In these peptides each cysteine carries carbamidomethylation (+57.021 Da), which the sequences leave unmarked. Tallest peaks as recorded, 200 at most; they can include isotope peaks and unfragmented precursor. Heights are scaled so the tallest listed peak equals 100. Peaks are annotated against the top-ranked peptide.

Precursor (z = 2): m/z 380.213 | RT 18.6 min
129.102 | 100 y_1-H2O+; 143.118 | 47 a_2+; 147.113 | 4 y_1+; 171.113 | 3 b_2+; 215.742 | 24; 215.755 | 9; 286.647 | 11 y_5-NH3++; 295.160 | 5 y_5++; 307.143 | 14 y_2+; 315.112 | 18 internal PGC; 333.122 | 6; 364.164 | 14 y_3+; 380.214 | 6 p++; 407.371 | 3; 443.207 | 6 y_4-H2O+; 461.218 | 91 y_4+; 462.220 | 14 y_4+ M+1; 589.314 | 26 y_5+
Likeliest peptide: GIKPGCK [0.99]
Molecular formula: C32H58N10O9S
Share of listed intensity explained: 89%
Bond coverage: 5 of 6
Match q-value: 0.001
Protein: Uncharacterized protein (NAMH_1651, B9L6P3)
Protein positions: 293-299
Observed mass: 758.411 Da
Residues whose order the peaks leave open: G1-I2

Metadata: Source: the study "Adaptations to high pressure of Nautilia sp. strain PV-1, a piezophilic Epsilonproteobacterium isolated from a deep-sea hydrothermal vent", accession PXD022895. Species: Nautilia sp. PV-1. The study examines how hydrostatic pressure affects protein expression in a piezophilic, thermophilic, chemolithoautotrophic deep-sea vent bacterium. Cells were grown in a high-pressure continuous culture at high pressure (20 MPa) and low pressure, and in low-pressure batch culture, and compared by label-free spectral-counting proteomics with two biological and two technical replicates. Proteolytic enzyme: trypsin. The instrument used was Q Exactive HF.